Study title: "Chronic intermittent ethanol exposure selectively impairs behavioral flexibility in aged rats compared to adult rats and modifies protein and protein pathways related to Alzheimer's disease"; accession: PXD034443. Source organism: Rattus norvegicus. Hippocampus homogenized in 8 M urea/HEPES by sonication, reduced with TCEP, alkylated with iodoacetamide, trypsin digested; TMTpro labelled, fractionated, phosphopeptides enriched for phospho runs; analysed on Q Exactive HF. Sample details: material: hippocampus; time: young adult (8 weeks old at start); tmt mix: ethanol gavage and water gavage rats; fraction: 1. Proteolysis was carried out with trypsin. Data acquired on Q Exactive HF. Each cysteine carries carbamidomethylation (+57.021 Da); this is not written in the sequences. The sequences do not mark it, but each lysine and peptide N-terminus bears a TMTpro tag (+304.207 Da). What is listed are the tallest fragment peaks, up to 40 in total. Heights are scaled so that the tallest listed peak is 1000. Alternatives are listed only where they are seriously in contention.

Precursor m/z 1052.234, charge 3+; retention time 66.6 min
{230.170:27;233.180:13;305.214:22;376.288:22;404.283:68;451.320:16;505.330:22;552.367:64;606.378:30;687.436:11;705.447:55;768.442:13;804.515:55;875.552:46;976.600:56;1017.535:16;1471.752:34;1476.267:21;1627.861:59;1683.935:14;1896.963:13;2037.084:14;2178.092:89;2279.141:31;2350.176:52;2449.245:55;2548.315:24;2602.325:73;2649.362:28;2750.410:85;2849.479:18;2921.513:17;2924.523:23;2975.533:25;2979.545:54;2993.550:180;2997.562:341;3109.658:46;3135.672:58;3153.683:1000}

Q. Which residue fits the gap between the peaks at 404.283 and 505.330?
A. For a gap of 101.047, the match is threonine (T), with residue mass 101.048.

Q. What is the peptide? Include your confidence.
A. VTTVVATPGQGPDRPQEVSYTDTK
Probability: 99%

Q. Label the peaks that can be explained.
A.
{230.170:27 n/a;233.180:13 n/a;305.214:22 intact tag;376.288:22 a1;404.283:68 b1;451.320:16 y1;505.330:22 b2;552.367:64 y2;606.378:30 b3;687.436:11 b4-H2O;705.447:55 b4;768.442:13 y4;804.515:55 b5;875.552:46 b6;976.600:56 b7;1017.535:16 n/a;1471.752:34 y10;1476.267:21 n/a;1627.861:59 y11;1683.935:14 b14;1896.963:13 y14;2037.084:14 n/a;2178.092:89 n/a;2279.141:31 n/a;2350.176:52 n/a;2449.245:55 n/a;2548.315:24 n/a;2602.325:73 n/a;2649.362:28 n/a;2750.410:85 n/a;2849.479:18 n/a;2921.513:17 n/a;2924.523:23 n/a;2975.533:25 n/a;2979.545:54 n/a;2993.550:180 n/a;2997.562:341 n/a;3109.658:46 n/a;3135.672:58 n/a;3153.683:1000 n/a}

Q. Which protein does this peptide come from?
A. Glycogen synthase kinase-3 beta (Gsk3b, P18266), residues 37 to 60.

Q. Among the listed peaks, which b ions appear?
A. b1, b2, b3, b4, b5, b6, b7 and b14.

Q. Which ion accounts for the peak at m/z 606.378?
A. m/z 606.378, ion b3, the first 3 residues (VTT), charge 1+.

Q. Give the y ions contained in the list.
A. y1, y2, y4, y10, y11 and y14.